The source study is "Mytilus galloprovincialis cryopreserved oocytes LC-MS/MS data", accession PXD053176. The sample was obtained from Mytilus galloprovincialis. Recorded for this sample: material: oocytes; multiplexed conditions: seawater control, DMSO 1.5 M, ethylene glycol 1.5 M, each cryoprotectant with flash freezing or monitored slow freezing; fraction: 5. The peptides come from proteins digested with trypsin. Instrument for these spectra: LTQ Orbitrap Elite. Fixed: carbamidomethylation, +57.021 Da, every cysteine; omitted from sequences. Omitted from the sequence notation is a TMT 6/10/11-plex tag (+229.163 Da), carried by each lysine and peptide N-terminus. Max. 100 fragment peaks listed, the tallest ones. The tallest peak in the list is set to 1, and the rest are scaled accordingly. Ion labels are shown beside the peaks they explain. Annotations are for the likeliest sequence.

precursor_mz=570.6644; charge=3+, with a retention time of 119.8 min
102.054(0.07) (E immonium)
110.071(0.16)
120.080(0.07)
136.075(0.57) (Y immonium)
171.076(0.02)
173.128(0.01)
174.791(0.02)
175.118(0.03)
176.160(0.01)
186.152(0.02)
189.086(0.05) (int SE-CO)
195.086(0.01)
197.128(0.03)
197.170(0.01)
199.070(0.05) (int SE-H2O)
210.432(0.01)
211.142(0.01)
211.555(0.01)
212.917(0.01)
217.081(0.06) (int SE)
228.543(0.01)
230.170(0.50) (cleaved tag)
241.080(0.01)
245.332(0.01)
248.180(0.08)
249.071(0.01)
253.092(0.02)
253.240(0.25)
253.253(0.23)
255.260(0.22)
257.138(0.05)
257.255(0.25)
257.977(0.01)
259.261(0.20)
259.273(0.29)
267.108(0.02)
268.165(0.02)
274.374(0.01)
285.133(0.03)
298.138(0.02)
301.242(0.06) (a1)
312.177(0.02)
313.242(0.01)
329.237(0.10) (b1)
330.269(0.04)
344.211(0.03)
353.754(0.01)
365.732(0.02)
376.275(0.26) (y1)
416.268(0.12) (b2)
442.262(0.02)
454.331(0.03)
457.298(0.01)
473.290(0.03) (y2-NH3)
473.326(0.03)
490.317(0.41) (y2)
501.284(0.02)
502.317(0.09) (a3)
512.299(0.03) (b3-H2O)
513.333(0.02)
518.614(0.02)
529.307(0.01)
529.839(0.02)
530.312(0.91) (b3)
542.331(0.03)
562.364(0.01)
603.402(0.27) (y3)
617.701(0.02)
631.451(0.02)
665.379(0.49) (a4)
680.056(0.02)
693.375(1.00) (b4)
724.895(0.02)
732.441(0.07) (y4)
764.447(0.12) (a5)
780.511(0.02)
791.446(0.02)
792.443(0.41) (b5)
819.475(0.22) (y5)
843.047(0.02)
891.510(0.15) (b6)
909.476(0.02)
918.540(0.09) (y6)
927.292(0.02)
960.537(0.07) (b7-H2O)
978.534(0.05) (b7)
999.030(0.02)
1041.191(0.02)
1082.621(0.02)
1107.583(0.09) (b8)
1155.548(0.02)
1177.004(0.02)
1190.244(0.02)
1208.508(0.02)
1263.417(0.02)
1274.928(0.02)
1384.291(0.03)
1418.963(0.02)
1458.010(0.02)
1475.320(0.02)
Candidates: {"VSNYVVSEINK": 0.99}
Elemental formula: C71[13C]8H130N16[15N]2O23
Monoisotopic mass: 1708.9765 Da
Intensity explained: 68%
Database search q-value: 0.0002
Precursor neutral mass: 1708.971 Da
Order taken from the database: none